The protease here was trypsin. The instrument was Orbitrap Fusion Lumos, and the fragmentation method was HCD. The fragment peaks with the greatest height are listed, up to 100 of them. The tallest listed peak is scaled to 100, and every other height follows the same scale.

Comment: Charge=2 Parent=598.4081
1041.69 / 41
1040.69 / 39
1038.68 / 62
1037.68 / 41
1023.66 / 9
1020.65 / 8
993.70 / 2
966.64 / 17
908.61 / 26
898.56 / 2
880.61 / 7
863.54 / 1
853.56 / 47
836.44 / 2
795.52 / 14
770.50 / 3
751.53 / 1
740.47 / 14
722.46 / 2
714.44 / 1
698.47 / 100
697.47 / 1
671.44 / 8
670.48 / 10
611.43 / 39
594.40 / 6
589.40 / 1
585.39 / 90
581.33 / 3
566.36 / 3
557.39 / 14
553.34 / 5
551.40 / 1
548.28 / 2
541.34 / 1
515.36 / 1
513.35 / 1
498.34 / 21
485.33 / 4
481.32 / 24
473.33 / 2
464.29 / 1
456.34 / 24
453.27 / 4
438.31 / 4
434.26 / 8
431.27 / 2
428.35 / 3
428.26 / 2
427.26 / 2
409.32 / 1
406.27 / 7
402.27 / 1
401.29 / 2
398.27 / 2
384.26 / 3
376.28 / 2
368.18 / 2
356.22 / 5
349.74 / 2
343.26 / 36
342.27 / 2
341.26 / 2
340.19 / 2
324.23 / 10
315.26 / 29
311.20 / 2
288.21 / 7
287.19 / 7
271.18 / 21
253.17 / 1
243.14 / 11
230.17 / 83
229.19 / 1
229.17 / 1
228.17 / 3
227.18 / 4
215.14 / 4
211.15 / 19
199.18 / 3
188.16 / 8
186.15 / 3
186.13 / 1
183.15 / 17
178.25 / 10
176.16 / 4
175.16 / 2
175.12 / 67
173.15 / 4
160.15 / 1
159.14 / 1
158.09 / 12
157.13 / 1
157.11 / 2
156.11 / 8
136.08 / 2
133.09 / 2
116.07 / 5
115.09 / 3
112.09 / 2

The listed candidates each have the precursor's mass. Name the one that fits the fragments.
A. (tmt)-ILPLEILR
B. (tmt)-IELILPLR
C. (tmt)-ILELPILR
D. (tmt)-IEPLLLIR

C, which is (tmt)-ILELPILR.

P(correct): 99%
Assigned peaks: immonium R-NH3 (112.09) | y1-H2O (157.11) | y1-NH3 (158.09) | y1 (175.12) | internal LP-CO (183.15) | internal IL-CO (199.18) | internal LP (211.15) | internal LE-CO (215.14) | internal IL (227.18) | tag ion (230.17) | internal LE (243.14) | y2-NH3 (271.18) | y2 (288.21) | a1 (315.26) | internal LPI (324.23) | internal ELP (340.19) | b1 (343.26) | internal LEL (356.22) | y3-NH3 (384.26) | y3 (401.29) | a2 (428.35) | internal LELP (453.27) | b2 (456.34) | y4-NH3 (481.32) | y4 (498.34) | a3 (557.39) | b3 (585.39) | precursor-H2O^2+ (589.40) | y5-NH3 (594.40) | y5 (611.43) | a4 (670.48) | b4 (698.47) | y6-H2O (722.46) | y6 (740.47) | b5 (795.52) | y7 (853.56) | a6 (880.61) | b6 (908.61)